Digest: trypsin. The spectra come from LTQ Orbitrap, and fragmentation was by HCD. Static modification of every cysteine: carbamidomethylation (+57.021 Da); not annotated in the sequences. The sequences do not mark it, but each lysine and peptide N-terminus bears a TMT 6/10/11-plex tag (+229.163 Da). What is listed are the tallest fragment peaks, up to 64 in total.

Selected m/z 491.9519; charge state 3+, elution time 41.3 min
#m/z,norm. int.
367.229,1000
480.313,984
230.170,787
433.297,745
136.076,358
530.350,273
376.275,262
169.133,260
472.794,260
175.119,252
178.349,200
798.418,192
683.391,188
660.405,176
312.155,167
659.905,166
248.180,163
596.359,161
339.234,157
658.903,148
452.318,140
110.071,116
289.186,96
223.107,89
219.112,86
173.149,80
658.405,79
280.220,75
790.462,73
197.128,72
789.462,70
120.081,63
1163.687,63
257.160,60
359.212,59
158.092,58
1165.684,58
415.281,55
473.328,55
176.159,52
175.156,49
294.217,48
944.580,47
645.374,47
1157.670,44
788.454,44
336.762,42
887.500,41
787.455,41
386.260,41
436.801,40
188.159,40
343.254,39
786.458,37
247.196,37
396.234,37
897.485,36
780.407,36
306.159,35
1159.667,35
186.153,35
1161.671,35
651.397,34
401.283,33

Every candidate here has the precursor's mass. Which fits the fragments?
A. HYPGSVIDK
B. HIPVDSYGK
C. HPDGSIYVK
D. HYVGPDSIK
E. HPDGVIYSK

Candidate B.

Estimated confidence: confident, 99%
Fragment matches: 367.229: b1; 480.313: b2; 230.170: intact tag; 433.297: y2; 136.076: immonium Y; 376.275: y1; 169.133: int. PV-CO; 798.418: y5; 683.391: y4; 312.155: int. PVD; 596.359: y3; 339.234: a1; 452.318: a2; 110.071: immonium H; 289.186: b3^2+; 197.128: int. PV; 396.234: b5^2+; 897.485: y6; 780.407: y5-H2O